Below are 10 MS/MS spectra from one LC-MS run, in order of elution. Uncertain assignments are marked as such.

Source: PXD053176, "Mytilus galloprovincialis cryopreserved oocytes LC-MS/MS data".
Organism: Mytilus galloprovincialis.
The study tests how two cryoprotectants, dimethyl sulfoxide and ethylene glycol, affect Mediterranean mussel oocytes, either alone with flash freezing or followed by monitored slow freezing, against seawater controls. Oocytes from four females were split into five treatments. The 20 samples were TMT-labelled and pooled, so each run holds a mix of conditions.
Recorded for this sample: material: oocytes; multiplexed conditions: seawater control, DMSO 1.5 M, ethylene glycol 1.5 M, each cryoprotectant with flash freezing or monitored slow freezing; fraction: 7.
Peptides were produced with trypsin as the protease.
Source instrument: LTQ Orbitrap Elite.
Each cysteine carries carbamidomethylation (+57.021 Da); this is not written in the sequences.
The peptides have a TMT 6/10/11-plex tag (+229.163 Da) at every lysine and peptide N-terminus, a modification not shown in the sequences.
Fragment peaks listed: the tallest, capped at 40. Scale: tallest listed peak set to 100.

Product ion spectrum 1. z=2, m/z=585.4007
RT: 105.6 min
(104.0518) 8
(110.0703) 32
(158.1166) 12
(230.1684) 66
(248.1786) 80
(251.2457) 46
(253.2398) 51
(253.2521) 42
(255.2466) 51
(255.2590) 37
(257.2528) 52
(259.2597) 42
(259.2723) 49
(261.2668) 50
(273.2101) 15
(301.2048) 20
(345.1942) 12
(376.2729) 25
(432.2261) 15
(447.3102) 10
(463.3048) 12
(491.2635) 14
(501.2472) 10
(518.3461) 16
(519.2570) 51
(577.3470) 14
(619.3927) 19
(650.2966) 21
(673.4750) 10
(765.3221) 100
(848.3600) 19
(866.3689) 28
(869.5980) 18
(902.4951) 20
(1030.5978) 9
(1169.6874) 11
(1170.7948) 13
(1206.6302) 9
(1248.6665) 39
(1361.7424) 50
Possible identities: no confident match

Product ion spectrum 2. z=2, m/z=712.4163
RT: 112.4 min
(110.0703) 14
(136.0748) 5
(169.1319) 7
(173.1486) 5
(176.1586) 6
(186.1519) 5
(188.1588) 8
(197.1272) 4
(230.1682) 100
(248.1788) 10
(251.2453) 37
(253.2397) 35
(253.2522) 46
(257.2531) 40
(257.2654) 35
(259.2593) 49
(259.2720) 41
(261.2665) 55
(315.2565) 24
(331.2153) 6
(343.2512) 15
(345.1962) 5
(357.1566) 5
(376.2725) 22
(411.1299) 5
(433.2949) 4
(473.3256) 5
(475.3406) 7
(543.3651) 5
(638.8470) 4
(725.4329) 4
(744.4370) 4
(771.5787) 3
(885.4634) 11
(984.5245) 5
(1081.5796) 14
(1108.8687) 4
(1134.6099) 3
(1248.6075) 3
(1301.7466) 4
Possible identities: {"IPVCSYVK": 0.95}
Modified residues: only the fixed ones
Formula: C60[13C]8H112N12[15N]2O16S
Monoisotopic mass: 1422.8311 Da
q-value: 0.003
From protein: ATP-dependent DNA helicase 2 subunit 2 (MGAL_10B067269, A0A8B6CCQ7)
Residues: 246-253
Explained peaks: 136.0748 is immonium Y, 230.1682 is cleaved tag, 315.2565 is a1, 343.2512 is b1, 376.2725 is y1, 475.3406 is y2, 725.4329 is y4, 885.4634 is y5, 984.5245 is y6, 1081.5796 is y7

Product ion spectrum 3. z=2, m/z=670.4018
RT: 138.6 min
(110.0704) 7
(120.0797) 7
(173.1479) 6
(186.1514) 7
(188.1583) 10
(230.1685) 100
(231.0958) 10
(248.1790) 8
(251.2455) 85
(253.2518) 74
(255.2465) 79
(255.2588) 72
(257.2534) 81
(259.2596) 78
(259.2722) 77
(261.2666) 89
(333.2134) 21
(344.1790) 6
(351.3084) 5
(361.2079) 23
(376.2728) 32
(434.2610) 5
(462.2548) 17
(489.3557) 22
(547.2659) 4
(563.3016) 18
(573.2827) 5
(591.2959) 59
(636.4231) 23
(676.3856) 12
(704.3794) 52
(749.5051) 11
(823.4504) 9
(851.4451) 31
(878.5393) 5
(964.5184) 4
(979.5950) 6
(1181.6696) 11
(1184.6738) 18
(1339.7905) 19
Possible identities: {"MTELFIK": 0.90}
Modified residues: only the fixed ones
Formula: C57[13C]8H108N10[15N]2O15S
Monoisotopic mass: 1338.7987 Da
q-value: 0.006
From protein: fatty acid amide hydrolase (MGAL_10B052850, A0A8B6CGZ5)
Residues: 311-317
Explained peaks: 120.0797 is immonium F, 230.1685 is cleaved tag, 333.2134 is a1, 344.1790 is internal-TEL, 361.2079 is b1, 376.2728 is y1, 434.2610 is a2, 462.2548 is b2, 489.3557 is y2, 563.3016 is a3, 573.2827 is b3-H2O, 591.2959 is b3, 636.4231 is y3, 676.3856 is a4, 704.3794 is b4, 749.5051 is y4, 823.4504 is a5, 851.4451 is b5, 878.5393 is y5, 979.5950 is y6, 1339.7905 is precursor

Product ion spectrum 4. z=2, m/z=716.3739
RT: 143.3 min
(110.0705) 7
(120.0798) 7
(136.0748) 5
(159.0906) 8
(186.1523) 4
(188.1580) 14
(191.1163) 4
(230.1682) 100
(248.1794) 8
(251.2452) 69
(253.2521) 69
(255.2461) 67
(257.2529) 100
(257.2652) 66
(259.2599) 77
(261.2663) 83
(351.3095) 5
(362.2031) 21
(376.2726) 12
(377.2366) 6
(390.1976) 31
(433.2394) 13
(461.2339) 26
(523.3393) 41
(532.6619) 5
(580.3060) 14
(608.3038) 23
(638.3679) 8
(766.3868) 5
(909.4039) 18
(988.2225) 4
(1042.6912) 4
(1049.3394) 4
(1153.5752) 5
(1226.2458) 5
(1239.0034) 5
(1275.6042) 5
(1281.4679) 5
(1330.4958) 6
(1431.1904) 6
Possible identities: {"CAFWDFK": 0.85}
Modified residues: only the fixed ones
Formula: C63[13C]8H100N12[15N]2O15S
Monoisotopic mass: 1430.7422 Da
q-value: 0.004
From protein: Latrophilin 3 (MGAL_10B008810, A0A8B6CR38)
Residues: 552-558
Explained peaks: 120.0798 is immonium F, 159.0906 is immonium W, 230.1682 is cleaved tag, 362.2031 is a1, 376.2726 is y1, 390.1976 is b1, 433.2394 is a2, 461.2339 is b2, 523.3393 is y2, 580.3060 is a3, 608.3038 is b3, 638.3679 is y3, 909.4039 is b5

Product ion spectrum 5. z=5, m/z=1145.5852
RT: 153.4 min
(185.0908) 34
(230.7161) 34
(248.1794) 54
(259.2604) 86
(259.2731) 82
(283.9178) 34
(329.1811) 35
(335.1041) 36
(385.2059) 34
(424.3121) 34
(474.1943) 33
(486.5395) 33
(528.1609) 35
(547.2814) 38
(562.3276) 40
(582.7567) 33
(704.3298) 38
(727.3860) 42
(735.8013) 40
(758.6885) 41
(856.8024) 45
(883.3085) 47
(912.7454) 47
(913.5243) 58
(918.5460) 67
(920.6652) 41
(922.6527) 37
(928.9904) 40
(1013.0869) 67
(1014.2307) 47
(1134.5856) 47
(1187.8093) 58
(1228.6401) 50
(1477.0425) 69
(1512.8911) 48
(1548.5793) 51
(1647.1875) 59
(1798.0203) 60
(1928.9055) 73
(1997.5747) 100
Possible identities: {"NDLDILLLPVDFVITTEKEYTM(ox)QCDNCDTLLLPDSKFCNK": 0.60}
Explained peaks: 727.3860 is y8++, 913.5243 is b6

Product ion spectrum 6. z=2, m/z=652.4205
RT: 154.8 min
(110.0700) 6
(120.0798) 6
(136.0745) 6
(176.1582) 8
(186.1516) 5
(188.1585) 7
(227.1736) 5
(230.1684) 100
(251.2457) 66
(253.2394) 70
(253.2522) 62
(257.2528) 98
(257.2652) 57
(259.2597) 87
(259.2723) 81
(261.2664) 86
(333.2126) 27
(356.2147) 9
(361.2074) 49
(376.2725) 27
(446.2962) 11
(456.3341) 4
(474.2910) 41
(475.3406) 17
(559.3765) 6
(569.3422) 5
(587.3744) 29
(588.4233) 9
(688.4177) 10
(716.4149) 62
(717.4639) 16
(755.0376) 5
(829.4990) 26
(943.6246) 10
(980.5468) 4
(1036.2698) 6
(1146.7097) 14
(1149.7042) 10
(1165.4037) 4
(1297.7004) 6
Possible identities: {"MLLELVK": 0.90}
Modified residues: only the fixed ones
Formula: C55[13C]8H112N10[15N]2O14S
Monoisotopic mass: 1302.8351 Da
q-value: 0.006
From protein: protein-tyrosine-phosphatase (MGAL_10B090656, A0A8B6GLC4)
Residues: 572-578
Explained peaks: 230.1684 is cleaved tag, 333.2126 is a1, 356.2147 is internal-LLE, 361.2074 is b1, 376.2725 is y1, 446.2962 is a2, 474.2910 is b2, 475.3406 is y2, 559.3765 is a3, 587.3744 is b3, 588.4233 is y3, 688.4177 is a4, 716.4149 is b4, 717.4639 is y4, 829.4990 is b5, 943.6246 is y6

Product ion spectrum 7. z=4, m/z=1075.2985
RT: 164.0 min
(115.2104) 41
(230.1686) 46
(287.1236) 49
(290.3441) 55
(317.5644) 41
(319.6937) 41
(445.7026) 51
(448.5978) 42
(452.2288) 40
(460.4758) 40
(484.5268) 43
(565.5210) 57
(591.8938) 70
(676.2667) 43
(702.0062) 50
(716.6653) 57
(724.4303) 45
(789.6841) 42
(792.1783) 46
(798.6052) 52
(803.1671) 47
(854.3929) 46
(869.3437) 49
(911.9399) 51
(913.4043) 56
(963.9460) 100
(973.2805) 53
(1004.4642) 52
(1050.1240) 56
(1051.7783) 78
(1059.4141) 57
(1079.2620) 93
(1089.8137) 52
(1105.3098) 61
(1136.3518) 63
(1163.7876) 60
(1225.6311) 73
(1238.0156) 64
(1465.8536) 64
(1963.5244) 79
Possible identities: no confident match

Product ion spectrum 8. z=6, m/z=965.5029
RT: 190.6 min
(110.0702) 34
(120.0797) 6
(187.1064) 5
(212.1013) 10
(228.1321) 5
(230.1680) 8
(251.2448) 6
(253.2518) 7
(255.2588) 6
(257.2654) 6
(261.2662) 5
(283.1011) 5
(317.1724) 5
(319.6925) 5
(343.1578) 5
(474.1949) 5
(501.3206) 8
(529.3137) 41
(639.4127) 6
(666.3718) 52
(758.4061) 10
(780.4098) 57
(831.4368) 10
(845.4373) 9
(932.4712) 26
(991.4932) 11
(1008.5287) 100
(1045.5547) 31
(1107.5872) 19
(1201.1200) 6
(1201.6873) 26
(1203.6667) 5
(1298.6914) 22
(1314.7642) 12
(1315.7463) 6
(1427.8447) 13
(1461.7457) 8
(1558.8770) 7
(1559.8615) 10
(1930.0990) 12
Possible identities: unknown

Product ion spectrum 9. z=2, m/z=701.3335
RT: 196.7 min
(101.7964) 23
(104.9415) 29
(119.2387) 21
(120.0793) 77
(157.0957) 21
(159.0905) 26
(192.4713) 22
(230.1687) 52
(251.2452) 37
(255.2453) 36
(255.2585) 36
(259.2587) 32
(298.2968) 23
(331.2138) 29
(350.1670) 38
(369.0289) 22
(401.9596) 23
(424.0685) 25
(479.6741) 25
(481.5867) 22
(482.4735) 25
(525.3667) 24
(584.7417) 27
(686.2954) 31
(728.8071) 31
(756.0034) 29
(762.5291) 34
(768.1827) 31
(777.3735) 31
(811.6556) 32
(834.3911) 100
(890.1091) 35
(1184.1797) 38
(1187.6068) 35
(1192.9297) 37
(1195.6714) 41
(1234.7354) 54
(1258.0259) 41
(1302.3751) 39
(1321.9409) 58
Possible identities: {"TEMWGAFPSF": 0.40}
Explained peaks: 120.0793 is immonium F, 159.0905 is immonium W, 230.1687 is cleaved tag, 331.2138 is b1, 350.1670 is y3, 777.3735 is b4, 834.3911 is b5

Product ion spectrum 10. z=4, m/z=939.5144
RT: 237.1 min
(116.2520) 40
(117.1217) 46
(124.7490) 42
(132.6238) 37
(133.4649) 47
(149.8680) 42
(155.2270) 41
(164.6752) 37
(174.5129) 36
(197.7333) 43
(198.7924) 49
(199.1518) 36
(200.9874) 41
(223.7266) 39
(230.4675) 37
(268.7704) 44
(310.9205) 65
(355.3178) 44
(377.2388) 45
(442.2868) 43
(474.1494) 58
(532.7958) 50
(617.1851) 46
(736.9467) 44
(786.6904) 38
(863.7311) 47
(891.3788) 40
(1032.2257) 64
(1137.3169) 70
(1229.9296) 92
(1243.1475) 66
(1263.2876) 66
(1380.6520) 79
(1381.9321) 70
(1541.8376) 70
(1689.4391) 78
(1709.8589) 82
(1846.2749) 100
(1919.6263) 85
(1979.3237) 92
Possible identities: no reliable match